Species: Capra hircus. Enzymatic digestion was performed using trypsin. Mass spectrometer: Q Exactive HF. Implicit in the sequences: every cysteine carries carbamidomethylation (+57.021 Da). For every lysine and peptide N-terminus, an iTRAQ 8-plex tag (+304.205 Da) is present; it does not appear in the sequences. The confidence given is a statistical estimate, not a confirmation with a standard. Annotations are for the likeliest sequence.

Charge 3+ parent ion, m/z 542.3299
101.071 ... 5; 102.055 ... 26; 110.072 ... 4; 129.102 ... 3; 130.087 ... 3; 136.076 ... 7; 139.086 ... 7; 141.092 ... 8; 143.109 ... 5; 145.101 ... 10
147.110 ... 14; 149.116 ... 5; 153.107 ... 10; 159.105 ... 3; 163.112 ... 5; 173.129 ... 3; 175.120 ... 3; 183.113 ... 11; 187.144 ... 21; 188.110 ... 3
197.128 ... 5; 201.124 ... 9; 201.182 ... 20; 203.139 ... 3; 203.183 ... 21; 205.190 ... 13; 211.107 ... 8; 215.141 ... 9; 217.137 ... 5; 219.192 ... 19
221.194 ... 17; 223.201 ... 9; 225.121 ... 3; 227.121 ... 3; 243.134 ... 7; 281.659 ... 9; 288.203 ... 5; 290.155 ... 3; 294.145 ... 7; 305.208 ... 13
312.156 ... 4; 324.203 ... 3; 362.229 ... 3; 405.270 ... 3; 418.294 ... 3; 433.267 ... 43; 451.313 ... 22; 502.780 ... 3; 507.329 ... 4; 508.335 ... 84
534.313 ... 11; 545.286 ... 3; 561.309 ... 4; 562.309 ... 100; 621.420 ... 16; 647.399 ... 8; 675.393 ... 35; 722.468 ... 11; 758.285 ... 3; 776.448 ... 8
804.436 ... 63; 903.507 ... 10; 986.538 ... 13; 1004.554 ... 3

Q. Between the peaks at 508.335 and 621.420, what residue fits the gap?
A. Here the gap is 113.085, a match for leucine or isoleucine (L/I) with its residue mass of 113.084.

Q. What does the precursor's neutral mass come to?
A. That works out to 1623.968 Da: (m/z − 1.00728) × 3.

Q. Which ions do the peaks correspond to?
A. y1 +K (451.31); y2 +G (508.34); y3 +L (621.42); y4 +T (722.47); b1 +Q (433.27); b2 +E (562.31); b3 +I (675.39); b4 +E (804.44); b5 +V (903.51); b6 +T (1004.55); b2-NH3 (545.29); b6-H2O (986.54); a1 (405.27); a2 (534.31); a3 (647.40); int(VT-CO) (173.13); int(VT-H2O) (183.11); int(VT) (201.12); int(EI-H2O) (225.12); int(EI) (243.13); immonium Q (101.07); immonium E (102.06)

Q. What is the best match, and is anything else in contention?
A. QEIEVTLGK (prob. 99%)

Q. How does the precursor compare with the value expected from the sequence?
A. The deviation from the calculated m/z of 542.3292 is +1.3 ppm.

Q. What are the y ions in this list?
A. y1, y2, y3 and y4.

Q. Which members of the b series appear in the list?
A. b1, b2, b3, b4, b5 and b6.